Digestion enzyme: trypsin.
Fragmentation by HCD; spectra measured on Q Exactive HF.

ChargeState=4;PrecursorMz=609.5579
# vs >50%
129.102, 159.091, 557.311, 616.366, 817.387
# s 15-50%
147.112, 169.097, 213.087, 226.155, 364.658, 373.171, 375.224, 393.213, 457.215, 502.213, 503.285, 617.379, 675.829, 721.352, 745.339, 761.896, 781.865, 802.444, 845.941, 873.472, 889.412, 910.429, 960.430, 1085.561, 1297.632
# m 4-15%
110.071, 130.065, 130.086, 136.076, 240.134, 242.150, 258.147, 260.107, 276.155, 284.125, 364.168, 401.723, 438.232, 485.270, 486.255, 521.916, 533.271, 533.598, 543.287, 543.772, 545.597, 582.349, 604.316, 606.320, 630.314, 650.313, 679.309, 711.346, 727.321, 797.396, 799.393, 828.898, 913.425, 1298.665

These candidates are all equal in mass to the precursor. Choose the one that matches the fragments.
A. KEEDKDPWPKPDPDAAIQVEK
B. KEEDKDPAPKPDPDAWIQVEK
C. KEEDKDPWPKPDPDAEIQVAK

Option B. The number of matched b and y ions is 17 for A, 24 for B and 12 for C.

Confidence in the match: 99%
Annotated peaks:
129.102 y1-H2O
130.086 y1-NH3
147.112 y1
159.091 immonium W
169.097 int PA
213.087 int DP
226.155 int PK
240.134 b2-H2O
242.150 int IQ
258.147 b2
276.155 y2
284.125 int DPA
364.168 b6-H2O^2
364.658 b6-NH3^2
373.171 b6^2
375.224 y3
393.213 y6-NH3^2
401.723 y6^2
438.232 int PKPD
457.215 b8^2
485.270 y4-H2O
486.255 y4-NH3
502.213 b4
503.285 y4
543.287 y9^2
606.320 int PAPKPD
616.366 y5
630.314 b5
650.313 int PKPDPD
675.829 b12^2
711.346 int PDAWIQ
727.321 b6-H2O
745.339 b6
761.896 y13^2
781.865 b14^2
802.444 y6
817.387 b15^2
845.941 y15^2
873.472 y7
910.429 b16^2
913.425 b8
1085.561 y9
1297.632 y11